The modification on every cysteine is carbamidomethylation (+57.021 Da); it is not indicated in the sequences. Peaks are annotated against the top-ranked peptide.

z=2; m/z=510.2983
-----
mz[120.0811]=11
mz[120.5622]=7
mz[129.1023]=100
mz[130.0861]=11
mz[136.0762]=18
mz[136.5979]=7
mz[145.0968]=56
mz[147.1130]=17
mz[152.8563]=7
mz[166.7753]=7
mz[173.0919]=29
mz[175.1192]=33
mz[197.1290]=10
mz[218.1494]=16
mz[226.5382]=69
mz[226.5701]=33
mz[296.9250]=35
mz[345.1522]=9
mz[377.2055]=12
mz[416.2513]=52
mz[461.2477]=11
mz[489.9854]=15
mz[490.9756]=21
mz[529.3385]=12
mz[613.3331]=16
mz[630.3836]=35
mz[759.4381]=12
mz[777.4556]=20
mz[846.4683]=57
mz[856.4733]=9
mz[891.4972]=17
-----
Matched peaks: 147.1130 = y1, 218.1494 = y2, 416.2513 = y4, 529.3385 = y5, 630.3836 = y6, 777.4556 = y7, 891.4972 = y8, 129.1023 = y1-H2O, 130.0861 = y1-NH3, 759.4381 = y7-H2O, 120.0811 = immonium F
First choice: KNFTLPTAK (0.99)
Theoretical neutral mass: 1018.5811 Da
Explained intensity: 40%
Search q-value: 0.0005
Observed mass: 1018.582 Da

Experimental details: Biological source: Fomitopsis pinicola. Digestion enzyme: trypsin. The instrument in this experiment was Orbitrap Exploris 480.